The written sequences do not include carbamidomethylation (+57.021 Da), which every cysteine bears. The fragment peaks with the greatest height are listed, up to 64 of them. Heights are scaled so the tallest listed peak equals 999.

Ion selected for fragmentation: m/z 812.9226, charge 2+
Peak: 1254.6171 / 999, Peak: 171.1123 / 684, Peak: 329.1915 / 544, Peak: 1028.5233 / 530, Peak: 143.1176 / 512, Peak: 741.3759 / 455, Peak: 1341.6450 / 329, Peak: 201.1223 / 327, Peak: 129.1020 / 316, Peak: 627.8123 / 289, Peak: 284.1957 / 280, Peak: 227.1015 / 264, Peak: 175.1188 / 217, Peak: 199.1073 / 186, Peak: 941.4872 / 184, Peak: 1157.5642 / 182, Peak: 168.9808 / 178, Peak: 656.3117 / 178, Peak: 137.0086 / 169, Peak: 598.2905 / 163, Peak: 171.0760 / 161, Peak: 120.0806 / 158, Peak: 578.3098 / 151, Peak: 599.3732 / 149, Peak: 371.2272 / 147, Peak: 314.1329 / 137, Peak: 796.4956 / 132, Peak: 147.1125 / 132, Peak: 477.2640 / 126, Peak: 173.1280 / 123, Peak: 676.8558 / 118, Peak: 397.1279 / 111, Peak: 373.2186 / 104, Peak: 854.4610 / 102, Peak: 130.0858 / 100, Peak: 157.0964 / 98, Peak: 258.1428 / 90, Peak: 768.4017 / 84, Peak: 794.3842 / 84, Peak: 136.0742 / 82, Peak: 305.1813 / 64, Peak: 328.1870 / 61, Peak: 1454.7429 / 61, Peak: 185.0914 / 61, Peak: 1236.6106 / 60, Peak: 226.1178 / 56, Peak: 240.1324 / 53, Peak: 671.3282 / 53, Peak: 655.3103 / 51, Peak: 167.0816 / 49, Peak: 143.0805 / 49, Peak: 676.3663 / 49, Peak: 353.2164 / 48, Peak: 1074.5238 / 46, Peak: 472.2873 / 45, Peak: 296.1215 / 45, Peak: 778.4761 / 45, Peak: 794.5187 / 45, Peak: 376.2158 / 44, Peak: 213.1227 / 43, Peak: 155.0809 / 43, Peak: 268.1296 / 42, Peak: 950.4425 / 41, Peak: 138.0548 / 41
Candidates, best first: {"AVLSPESSIYTTASAK": 0.99}
Chemical formula: C71H117N17O26
Error: -3.0 ppm
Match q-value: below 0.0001
From protein: Potassium voltage-gated channel subfamily B member 1 (KCNB1, F7HS63)
Residues: 717-732
Organism: Macaca mulatta
Marked peaks: y1-H2O = 129.10 | y1-NH3 = 130.09 | imm. Y = 136.07 | a2 = 143.12 | y1 = 147.11 | internal-SP-CO = 157.10 | internal-SP-H2O = 167.08 | b2 = 171.11 | internal-SP = 185.09 | internal-PE-CO = 199.11 | y2-NH3 = 201.12 | internal-PE = 227.10 | b3 = 284.20 | internal-SPE-H2O = 296.12 | y3 = 305.18 | internal-SPE = 314.13 | b4-H2O = 353.22 | b4 = 371.23 | y4 = 376.22 | y5 = 477.26 | y6 = 578.31 | y12++ = 627.81 | y13++ = 671.33 | y7 = 741.38 | y15-H2O++ = 768.40 | y8 = 854.46 | y9 = 941.49 | y10 = 1028.52 | y11 = 1157.56 | y12-H2O = 1236.61 | y12 = 1254.62 | y13 = 1341.65 | y14 = 1454.74

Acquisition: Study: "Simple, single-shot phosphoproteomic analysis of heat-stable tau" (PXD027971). The study's record names Macaca mulatta and Rattus norvegicus. Sample details: material: dorsolateral prefrontal cortex; time: 15.5 years of age; age group: young; extract: heat-stable fraction, total lysate (unenriched). Peptides were produced with trypsin as the protease. Acquisition instrument: Q Exactive.